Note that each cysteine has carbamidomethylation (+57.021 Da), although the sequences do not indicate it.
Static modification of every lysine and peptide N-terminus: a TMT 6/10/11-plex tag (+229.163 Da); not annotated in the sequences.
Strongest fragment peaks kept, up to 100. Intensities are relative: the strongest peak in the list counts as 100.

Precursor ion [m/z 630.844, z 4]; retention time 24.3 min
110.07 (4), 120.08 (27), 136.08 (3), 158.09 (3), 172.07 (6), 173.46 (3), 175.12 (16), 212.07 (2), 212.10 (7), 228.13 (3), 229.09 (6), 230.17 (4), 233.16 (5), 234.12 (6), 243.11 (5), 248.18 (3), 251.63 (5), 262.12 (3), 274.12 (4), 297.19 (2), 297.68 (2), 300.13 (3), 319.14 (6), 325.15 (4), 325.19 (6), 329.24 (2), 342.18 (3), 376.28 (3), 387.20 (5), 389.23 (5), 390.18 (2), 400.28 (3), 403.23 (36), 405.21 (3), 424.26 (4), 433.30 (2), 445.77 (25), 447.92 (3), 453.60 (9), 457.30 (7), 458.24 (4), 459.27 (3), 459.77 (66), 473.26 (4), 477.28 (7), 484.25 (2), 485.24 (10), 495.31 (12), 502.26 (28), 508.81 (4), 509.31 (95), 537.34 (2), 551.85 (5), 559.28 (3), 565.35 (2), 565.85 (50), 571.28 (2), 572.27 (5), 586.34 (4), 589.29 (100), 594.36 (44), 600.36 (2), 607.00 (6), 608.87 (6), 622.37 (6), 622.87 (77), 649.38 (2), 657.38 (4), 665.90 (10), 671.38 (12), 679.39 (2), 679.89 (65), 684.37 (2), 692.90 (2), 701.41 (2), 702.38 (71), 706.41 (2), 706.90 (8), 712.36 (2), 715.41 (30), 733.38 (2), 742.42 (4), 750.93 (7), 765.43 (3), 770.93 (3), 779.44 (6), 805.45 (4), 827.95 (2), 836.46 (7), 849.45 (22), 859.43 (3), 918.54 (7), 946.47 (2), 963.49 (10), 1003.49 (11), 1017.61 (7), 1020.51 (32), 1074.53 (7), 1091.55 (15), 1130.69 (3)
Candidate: VAGHPNIVINNAAGNFISPTER
Conf.: 99%
Theoretical neutral mass: 2519.3448 Da | Intensity explained: 85% | Bond coverage: 19 of 21 | Protein match: 2,4-dienoyl-CoA reductase [(3E)-enoyl-CoA-producing], mitochondrial (DECR1, Q16698) | Position in protein: 134-155 | Observed mass: 2519.347 Da | Stretches of unproven order: P5-N6, T20-E21
Peaks accounted for: 589.29 [y5]; 509.31 [b8 2+]; 622.87 [b10 2+]; 702.38 [y6]; 459.77 [b7 2+]; 679.89 [b11 2+]; 565.85 [b9 2+]; 594.36 [b4]; 403.23 [b6 2+]; 1020.51 [y9]; 715.41 [b12 2+]; 502.26 [y4]; 120.08 [imm. F]; 849.45 [y7]; 175.12 [y1]; 1091.55 [y10]; 671.38 [b11-NH3 2+]; 1003.49 [y9-NH3]; 485.24 [y4-NH3]; 963.49 [y8]; 706.90 [b12-NH3 2+]; 1017.61 [b8]; 457.30 [b3]; 1074.53 [y10-NH3]; 750.93 [b13 2+]; 212.10 [int PN]; 836.46 [b15 2+]; 918.54 [b7]; 229.09 [int NN]; 325.19 [int PNI]; 779.44 [b14 2+]; 319.14 [int GNF]; 234.12 [int NF-CO]; 172.07 [int GN]; 572.27 [y5-NH3]; 251.63 [y4 2+]; 387.20 [y3-H2O]; 243.11 [int AGN]; 230.17 [whole tag]; 424.26 [int PNIV]; 110.07 [imm. H]; 805.45 [b6]; 742.42 [b13-NH3 2+]; 262.12 [int NF]; 342.18 [int INN]; 158.09 [y1-NH3]; 300.13 [int NNA]; 1130.69 [b9]; 405.21 [y3]; 228.13 [int NI]; 400.28 [b2]; 770.93 [b14-NH3 2+]; 827.95 [b15-NH3 2+]; 297.68 [b4 2+]; 684.37 [y6-H2O]; 537.34 [int PNIVI]; 946.47 [y8-NH3]; 571.28 [y5-H2O]; 706.41 [b12-H2O 2+]; 329.24 [b1]; 390.18 [int AGNF]; 484.25 [y4-H2O]

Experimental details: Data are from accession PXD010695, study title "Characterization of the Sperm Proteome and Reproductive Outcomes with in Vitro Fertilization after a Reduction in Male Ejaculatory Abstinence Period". The sample comes from Homo sapiens. Recorded for this sample: material: sperm from semen; clinical group: normal. enzyme=trypsin. MS instrument: Orbitrap Fusion | fragmentation: HCD.